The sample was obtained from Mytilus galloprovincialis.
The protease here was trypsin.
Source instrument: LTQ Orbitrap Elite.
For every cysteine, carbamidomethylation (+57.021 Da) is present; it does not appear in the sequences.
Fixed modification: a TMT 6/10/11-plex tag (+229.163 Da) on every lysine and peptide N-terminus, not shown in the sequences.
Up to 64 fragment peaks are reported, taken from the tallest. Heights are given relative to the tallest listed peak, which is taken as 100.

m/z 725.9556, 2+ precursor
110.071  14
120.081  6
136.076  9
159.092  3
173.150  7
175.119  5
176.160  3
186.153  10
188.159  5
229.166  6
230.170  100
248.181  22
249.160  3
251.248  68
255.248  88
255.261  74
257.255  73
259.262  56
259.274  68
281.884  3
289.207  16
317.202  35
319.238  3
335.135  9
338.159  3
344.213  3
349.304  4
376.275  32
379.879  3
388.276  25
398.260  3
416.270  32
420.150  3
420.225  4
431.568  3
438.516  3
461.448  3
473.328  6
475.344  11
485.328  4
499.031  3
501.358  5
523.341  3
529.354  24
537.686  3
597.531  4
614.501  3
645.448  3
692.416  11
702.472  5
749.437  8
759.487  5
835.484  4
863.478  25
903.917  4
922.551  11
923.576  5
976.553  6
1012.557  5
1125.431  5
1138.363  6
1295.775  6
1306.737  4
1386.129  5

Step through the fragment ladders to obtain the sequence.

The precursor at m/z 725.9556 with charge 2+ has a neutral mass of 1449.897 Da.

y series, reading in from the C-terminus, initial value water plus a proton (19.018):
y1 376.275: +357.257 = K(+229.16)
y2 475.344: +99.069 = V
y4 702.472: +227.128 = a gap, perhaps A + R, or L/I + N, or Q + V
y5 759.487: +57.015 = G
y6 922.551: +163.064 = Y
Going from the last y ion to the whole peptide (MH+): 528.35 = a gap that this step does not resolve

b ladder as read from the N-terminus, with a proton (1.007) as the base:
b1 317.202: +316.195 = S with the terminal +229.16
b2 416.270: +99.068 = V
b3 529.354: +113.084 = L/I
b4 692.416: +163.062 = Y
b5 749.437: +57.021 = G
b6 863.478: +114.041 = N
From the final b ion to the whole peptide (MH+ minus water): 569.42 = a gap that this step does not resolve

Given the precursor mass, the b ion at 863.478 and the y ion at 475.344 break bonds that are 113.09 apart: L/I

The matched peptide is SVIYGNIVK, calculated mass 1449.896 Da. The masses do not tell L from I, so that choice is not read from the ladders.

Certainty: 0.99
Fragment ions: {"230.170": "intact tag", "317.202": "b1", "416.270": "b2", "376.275": "y1", "388.276": "a2", "863.478": "b6", "529.354": "b3", "289.207": "a1", "922.551": "y6", "475.344": "y2", "692.416": "b4", "335.135": "internal YGN", "136.076": "imm. Y", "749.437": "b5", "702.472": "y4", "759.487": "y5", "501.358": "a3", "835.484": "a6", "398.260": "b2-H2O"}